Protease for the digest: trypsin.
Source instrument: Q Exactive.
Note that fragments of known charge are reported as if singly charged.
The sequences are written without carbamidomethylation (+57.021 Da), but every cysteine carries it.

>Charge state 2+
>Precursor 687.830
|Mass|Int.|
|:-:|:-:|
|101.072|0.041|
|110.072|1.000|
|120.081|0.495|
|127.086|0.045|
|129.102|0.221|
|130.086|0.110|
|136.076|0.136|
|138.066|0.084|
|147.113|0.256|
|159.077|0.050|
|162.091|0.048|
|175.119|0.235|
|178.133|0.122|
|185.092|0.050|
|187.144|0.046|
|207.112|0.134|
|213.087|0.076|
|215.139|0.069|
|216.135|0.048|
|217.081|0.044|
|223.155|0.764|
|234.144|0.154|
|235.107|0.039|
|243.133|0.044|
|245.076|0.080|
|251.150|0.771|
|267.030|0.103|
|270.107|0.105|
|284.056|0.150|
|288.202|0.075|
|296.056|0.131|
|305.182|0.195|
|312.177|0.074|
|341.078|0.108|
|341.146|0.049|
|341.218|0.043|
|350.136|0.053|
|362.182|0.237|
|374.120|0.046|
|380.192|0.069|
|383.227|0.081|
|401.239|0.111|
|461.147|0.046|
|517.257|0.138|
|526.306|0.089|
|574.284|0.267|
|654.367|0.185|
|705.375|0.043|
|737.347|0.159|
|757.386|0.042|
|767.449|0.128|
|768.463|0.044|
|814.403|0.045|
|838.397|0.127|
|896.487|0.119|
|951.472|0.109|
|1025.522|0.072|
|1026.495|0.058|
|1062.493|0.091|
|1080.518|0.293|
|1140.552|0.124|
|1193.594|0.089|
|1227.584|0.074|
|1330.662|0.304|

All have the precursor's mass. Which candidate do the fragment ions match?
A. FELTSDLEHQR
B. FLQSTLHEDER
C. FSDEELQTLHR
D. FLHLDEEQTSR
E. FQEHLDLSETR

C, FSDEELQTLHR.

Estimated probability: 0.90
Ions assigned: 101.072 [immonium Q], 110.072 [immonium H], 120.081 [immonium F], 175.119 [y(1)+], 207.112 [a(2)+], 235.107 [b(2)+], 312.177 [y(2)+], 350.136 [b(3)+], 374.120 [internal DEE], 461.147 [internal SDEE], 526.306 [y(4)+], 654.367 [y(5)+], 767.449 [y(6)+], 896.487 [y(7)+], 1025.522 [y(8)+], 1140.552 [y(9)+], 1227.584 [y(10)+]